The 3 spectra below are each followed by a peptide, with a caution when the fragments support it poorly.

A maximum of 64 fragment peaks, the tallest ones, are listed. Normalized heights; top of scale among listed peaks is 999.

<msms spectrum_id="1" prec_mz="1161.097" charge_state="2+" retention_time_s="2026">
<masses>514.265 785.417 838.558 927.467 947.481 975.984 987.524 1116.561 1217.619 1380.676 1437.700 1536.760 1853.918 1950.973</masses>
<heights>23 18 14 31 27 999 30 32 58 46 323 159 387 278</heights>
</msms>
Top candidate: LIGSPPGYVGYTEGGQLTE(cam)AVR
Posterior probability: 0.35
Annotated peaks:
- y4-NH3, 514.265
- b8, 785.417
- y17^2, 927.467
- y18^2, 975.984
- y9, 987.524
- y10, 1116.561
- y11, 1217.619
- y12, 1380.676
- y13, 1437.700
- y14, 1536.760
- y17, 1853.918
- y18, 1950.973

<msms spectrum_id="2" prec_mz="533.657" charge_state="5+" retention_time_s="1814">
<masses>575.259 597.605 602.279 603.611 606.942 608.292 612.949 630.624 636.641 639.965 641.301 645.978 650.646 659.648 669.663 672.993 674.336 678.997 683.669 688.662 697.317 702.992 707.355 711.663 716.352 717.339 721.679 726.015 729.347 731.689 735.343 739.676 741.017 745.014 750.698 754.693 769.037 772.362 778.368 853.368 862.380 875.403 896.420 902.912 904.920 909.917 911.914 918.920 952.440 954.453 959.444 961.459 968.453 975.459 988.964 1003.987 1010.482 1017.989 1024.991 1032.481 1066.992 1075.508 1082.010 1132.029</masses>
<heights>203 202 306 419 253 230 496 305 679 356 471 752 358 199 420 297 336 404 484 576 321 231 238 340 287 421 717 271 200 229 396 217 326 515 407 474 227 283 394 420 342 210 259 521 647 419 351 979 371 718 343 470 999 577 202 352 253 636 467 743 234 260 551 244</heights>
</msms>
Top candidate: not identified

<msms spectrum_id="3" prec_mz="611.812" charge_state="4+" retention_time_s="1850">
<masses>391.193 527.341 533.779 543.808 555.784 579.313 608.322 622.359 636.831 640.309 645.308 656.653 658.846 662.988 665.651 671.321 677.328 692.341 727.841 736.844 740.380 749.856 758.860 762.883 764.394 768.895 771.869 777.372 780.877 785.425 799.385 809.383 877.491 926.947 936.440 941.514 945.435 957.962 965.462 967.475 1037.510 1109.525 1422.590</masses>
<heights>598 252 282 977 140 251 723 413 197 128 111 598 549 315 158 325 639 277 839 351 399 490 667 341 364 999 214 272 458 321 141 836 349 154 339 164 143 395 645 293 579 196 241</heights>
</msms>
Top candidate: unassigned

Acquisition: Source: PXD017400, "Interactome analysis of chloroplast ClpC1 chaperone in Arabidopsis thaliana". Organism of origin: Arabidopsis thaliana. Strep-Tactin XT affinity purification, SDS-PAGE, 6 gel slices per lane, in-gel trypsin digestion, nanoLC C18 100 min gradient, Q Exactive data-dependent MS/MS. Protein digestion was performed with trypsin. Data were collected on Q Exactive.